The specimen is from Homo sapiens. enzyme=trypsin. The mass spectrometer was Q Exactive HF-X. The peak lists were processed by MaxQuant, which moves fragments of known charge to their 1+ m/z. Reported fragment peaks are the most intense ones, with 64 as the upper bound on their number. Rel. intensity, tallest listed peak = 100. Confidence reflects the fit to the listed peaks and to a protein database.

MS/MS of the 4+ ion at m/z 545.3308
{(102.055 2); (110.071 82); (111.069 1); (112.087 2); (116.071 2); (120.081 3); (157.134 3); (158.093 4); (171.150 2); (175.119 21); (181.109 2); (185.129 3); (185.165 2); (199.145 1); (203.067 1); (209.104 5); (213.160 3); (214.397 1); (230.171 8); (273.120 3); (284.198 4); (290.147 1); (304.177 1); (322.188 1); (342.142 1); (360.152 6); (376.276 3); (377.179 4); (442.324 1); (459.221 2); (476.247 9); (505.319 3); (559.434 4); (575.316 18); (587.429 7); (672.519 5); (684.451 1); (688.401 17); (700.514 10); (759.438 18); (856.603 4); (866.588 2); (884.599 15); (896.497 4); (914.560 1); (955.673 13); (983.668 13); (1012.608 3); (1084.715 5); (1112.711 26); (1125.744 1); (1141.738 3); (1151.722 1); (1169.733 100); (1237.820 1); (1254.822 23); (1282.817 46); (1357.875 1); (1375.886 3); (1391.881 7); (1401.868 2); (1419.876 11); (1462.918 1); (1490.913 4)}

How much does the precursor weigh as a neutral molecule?
Result 2177.294 Da; calc: (m/z − 1.00728) × 4.

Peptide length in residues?
Residue count: 16.

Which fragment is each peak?
175.119 = y1; 290.147 = y2; 377.179 = y3; 476.247 = y4; 575.316 = y5; 688.401 = y6; 759.438 = y7; 896.497 = y8; 587.429 = b1; 700.514 = b2; 884.599 = b4; 983.668 = b5; 1112.711 = b6; 1169.733 = b7; 1282.817 = b8; 1419.876 = b9; 1490.913 = b10; 158.093 = y1-NH3; 273.120 = y2-NH3; 360.152 = y3-NH3; 459.221 = y4-NH3; 866.588 = b4-H2O; 1151.722 = b7-H2O; 1401.868 = b9-H2O; 559.434 = a1; 672.519 = a2; 856.603 = a4; 955.673 = a5; 1084.715 = a6; 1141.738 = a7; 1254.822 = a8; 1391.881 = a9; 1462.918 = a10; 157.134 = AI-CO internal; 171.150 = VV-CO internal; 181.109 = HA-CO internal; 185.129 = AI internal; 185.165 = IV-CO internal; 199.145 = VV internal; 203.067 = SD internal; 209.104 = HA internal; 213.160 = IV internal; 284.198 = AIV internal; 322.188 = LHA internal; 102.055 = immonium E; 110.071 = immonium H; 112.087 = immonium R-NH3; 230.171 = tag ion

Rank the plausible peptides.
- [TMT6plex]-K[TMT6plex]LPSVEGLHAIVVSDR, 0.99

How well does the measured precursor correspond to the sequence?
The computed m/z is 545.3307; the error is therefore +0.1 ppm.

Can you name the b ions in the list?
b1, b2, b4, b5, b6, b7, b8, b9 and b10.